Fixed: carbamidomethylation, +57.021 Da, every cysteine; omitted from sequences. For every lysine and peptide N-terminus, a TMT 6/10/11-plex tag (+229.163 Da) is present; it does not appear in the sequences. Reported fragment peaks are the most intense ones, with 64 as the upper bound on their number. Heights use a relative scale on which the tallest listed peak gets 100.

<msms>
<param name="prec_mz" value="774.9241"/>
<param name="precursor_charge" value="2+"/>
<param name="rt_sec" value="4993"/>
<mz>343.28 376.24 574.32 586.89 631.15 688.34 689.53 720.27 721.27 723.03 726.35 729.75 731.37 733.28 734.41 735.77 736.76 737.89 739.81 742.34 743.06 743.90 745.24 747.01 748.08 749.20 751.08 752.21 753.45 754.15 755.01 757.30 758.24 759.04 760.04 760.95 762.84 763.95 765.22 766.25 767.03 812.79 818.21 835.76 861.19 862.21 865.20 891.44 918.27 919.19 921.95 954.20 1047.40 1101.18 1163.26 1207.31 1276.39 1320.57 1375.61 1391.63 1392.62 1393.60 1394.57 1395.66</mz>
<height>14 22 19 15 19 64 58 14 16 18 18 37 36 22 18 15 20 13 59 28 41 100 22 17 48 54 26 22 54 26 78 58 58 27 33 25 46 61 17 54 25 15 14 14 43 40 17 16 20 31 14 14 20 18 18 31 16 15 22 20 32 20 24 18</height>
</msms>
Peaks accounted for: y6 = 688.34, b1 +L = 343.28, b5 = 861.19, b3 or y5 = 631.15, b6 or y8 = 918.27, precursor-H2O++ = 766.25
Hits:
1. LCQTEGPFLVR (confidence 55%)
2. IGTCTRGWGRR (confidence 5%)
Another sequence also explains some of the peaks.
Observed mass: 1547.834 Da

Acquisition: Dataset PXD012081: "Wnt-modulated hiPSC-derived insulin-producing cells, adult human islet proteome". organism=Homo sapiens. The digestion used trypsin. Peptides were fragmented with CID and the spectra were recorded on Orbitrap Fusion. Low-resolution MS/MS; allow 0.5 m/z on fragment masses.